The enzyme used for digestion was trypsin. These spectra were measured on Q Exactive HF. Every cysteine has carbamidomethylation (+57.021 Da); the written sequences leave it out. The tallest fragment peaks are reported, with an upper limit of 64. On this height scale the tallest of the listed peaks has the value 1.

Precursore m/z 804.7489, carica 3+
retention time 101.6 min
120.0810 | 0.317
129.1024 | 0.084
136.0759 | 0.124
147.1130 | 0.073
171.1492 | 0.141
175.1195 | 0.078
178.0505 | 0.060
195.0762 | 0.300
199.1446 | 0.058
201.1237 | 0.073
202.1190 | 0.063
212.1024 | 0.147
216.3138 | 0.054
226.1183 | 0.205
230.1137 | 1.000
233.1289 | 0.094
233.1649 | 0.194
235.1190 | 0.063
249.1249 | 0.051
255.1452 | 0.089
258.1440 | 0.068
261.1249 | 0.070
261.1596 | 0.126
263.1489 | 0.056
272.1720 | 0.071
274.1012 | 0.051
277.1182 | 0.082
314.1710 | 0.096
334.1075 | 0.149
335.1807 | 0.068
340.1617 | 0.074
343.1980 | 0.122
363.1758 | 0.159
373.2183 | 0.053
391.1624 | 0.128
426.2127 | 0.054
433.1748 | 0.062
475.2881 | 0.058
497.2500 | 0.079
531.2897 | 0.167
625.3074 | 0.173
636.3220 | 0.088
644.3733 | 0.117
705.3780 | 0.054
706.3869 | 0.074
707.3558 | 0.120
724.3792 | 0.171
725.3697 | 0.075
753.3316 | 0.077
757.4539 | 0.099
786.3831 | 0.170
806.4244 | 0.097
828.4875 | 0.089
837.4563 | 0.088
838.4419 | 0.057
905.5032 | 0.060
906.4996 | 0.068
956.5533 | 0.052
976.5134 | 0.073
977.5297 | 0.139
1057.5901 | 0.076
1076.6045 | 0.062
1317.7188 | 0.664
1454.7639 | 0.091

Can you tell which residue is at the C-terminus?
Arginine (R).

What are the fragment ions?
{"imm. F": 120.0810, "imm. Y": 136.0759, "y1": 175.1195, "LS internal": 201.1237, "a2": 202.1190, "b2-18": 212.1024, "PQ internal": 226.1183, "b2": 230.1137, "PY-28 internal": 233.1289, "IF-28 internal": 233.1649, "HP internal": 235.1190, "FE-28 internal": 249.1249, "y2-17": 255.1452, "PY internal": 261.1249, "IF internal": 261.1596, "y2": 272.1720, "FE internal": 277.1182, "NPQ internal": 340.1617, "b3": 343.1980, "PQH internal": 363.1758, "y3": 373.2183, "FEN internal": 391.1624, "y5": 531.2897, "y6": 644.3733, "y7": 757.4539, "y8": 828.4875, "y9": 956.5533, "y12": 1317.7188, "y13": 1454.7639}

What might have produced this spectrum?
TQIFENPQHPYTQALLSATPR - 99%

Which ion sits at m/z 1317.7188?
For m/z 1317.7188, the assignment is y12: the last 12 residues (PYTQALLSATPR), charge 1+.

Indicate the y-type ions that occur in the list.
y1, y2, y3, y5, y6, y7, y8, y9, y12 and y13.